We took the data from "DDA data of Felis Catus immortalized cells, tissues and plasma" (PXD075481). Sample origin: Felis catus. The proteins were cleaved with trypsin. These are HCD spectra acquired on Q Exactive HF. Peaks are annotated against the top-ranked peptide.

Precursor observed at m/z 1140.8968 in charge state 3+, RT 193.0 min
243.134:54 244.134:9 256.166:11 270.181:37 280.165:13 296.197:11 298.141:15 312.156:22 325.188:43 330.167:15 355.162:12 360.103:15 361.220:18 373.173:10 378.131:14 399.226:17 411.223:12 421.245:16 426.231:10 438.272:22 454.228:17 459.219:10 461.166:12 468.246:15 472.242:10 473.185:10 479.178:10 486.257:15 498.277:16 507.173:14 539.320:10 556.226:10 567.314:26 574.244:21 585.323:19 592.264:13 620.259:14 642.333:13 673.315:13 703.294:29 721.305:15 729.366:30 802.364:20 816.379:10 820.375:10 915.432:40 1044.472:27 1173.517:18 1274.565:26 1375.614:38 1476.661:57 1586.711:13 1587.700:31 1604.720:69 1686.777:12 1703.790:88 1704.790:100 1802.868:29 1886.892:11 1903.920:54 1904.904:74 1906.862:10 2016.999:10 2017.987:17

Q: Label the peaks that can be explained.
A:
y3	361.220
y4	498.277
y6	642.333
y7	729.366
y9	915.432
y10	1044.472
y11	1173.517
y12	1274.565
y13	1375.614
y14	1476.661
y15	1604.720
y16	1703.790
y17	1802.868
y18	1903.920
y19	2016.999
b3	270.181
b4	399.226
b5	486.257
b6	585.323
y15-H2O	1586.711
y15-NH3	1587.700
y16-NH3	1686.777
y18-NH3	1886.892
b5-H2O	468.246
b6-H2O	567.314
internal-IE	243.134
internal-IES-H2O	312.156
internal-IES	330.167
internal-EDD	360.103
internal-DDF	378.131
internal-EDDF	507.173
y16 isotope	1704.790
y19 isotope	2017.987

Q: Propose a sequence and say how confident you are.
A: GVIESVVTIEDDFITVVQTTTEEGESGSHSVR, probability 99%

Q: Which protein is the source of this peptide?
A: Microtubule-associated protein (MAP2, A0ABI7YUH5), residues 1453 to 1484.

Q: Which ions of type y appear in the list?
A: y3, y4, y6, y7, y9, y10, y11, y12, y13, y14, y15, y16, y17, y18 and y19.

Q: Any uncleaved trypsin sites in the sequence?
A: Count: 0.

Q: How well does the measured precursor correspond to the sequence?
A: The error is +3.1 ppm, given a calculated m/z of 1140.8933.